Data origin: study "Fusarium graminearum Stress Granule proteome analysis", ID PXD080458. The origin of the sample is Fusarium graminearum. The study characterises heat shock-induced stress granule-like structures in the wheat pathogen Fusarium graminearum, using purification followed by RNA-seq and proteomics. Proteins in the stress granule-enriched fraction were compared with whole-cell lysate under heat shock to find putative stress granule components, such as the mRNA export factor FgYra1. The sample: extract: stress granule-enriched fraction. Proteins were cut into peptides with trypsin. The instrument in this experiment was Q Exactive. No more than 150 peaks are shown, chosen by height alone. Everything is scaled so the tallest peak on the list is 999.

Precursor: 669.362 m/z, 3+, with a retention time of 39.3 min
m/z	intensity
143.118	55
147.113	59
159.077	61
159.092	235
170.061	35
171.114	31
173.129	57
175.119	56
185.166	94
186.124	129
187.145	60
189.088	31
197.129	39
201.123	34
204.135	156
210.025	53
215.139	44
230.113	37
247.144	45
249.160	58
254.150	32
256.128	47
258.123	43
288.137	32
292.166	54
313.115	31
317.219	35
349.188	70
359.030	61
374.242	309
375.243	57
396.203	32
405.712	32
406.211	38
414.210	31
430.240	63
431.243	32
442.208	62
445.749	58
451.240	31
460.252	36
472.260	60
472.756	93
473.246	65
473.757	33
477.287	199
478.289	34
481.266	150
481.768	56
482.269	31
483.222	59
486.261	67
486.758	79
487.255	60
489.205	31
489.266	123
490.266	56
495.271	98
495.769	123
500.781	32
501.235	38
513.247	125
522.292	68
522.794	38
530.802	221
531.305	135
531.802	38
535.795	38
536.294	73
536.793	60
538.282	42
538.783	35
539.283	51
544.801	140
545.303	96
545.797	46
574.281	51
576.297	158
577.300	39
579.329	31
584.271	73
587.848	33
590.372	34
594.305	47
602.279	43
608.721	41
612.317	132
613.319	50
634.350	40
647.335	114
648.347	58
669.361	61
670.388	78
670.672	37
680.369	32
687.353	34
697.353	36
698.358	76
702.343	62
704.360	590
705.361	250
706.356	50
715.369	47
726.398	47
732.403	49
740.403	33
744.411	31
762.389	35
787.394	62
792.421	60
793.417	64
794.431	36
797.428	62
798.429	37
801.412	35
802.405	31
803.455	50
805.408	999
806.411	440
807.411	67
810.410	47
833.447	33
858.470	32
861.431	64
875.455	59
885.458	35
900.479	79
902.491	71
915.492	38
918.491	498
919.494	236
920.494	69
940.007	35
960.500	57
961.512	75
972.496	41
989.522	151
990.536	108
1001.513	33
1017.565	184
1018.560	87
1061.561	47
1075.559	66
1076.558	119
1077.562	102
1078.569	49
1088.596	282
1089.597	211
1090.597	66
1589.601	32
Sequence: KYGKPGTWAVITGASDGLGK (very high)
Modifications: none
Molecular formula: C91H144N24O27
Calculated mass: 2005.0633 Da
Organism: Gibberella zeae
Measured neutral mass: 2005.064 Da
Order not fixed by the main ion series: K1-Y2, P5-T7
Peak assignments: 143.118 internal AV-CO, 147.113 y1, 159.077 internal GT, 159.092 immonium W, 171.114 internal AV, 186.124 y2-H2O, 187.145 internal IT-CO, 197.129 internal IT-H2O, 204.135 y2, 215.139 internal IT, 230.113 internal TGA, 256.128 internal PGT, 258.123 internal WA, 288.137 internal TW, 292.166 b2, 317.219 y3, 349.188 b3, 374.242 y4, 375.243 y4+i, 442.208 internal PGTW, 451.240 b8-NH3²⁺, 460.252 b4-NH3, 477.287 b4, 478.289 b4+i, 486.261 b9-H2O²⁺, 486.758 b9-NH3²⁺, 487.255 b9-NH3²⁺+i, 489.266 y5, 490.266 y5+i, 495.271 b9²⁺, 513.247 internal PGTWA, 535.795 b10-H2O²⁺, 536.294 b10-NH3²⁺, 536.793 b10-NH3²⁺+i, 544.801 b10²⁺, 545.303 b10²⁺+i, 576.297 y6, 577.300 y6+i, 612.317 internal PGTWAV, 613.319 internal PGTWAV+i, 647.335 y7, 669.361 parent³⁺, 680.369 b13²⁺, 704.360 y8, 705.361 y8+i, 715.369 b7-NH3, 732.403 b7, 787.394 y9-H2O, 805.408 y9, 806.411 y9+i, 807.411 y9+2i, 900.479 b8-H2O, 918.491 b8, 919.494 b8+i, 920.494 b8+2i, 972.496 b9-NH3, 989.522 b9, 1017.565 y11, 1018.560 y11+i, 1088.596 b10, 1089.597 b10+i, 1090.597 b10+2i